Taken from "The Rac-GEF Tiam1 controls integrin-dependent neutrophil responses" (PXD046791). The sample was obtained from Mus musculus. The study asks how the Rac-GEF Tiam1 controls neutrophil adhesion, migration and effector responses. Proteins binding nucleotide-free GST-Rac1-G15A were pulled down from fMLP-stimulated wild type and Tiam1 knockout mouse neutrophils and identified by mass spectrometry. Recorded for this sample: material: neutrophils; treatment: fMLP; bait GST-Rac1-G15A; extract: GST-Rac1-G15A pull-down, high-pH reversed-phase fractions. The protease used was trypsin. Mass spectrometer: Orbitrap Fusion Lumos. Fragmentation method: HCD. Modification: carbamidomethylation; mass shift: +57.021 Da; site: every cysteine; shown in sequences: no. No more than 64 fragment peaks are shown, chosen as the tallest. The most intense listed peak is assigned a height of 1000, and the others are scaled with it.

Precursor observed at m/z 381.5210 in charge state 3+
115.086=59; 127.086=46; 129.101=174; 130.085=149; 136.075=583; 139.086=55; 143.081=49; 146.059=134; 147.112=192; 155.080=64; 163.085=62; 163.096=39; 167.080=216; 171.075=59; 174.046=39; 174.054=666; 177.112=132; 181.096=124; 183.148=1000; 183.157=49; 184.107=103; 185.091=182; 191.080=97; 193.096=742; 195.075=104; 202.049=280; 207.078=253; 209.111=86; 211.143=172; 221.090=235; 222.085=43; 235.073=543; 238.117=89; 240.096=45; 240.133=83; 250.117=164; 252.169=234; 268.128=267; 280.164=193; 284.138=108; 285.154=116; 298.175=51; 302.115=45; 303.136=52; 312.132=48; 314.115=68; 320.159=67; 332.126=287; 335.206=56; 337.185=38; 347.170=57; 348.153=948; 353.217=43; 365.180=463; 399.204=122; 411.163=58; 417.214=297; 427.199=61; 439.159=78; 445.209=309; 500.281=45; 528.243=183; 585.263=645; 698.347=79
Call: M[+15.9949]SPILGYW[+31.9898]K, probability 0.90
Mods: oxidation on M1 and dioxidation on W8; Calculated monoisotopic mass: 1141.5478 Da; Explained intensity: 49%; Protein match: Glutathione S-transferase class-mu 26 kDa isozyme (P08515); Protein's organism: Schistosoma japonicum; Stretches of unproven order: M1-S2
Peak annotations: y1-H2O = 129.101, y1-NH3 = 130.085, imm Y = 136.075, y1 = 147.112, b2-CH4SO = 171.075, a2 = 207.078, b2 = 235.073, b3-CH4SO = 268.128, int. SPI-H2O = 280.164, int. SPI = 298.175, b3-H2O = 314.115, b3 = 332.126, y2-H2O = 347.170, y2-NH3 = 348.153, y2 = 365.180, a4 = 417.214, b4-H2O = 427.199, int. GYW[+31.9898] = 439.159, b4 = 445.209, y3 = 528.243, y4 = 585.263, y5 = 698.347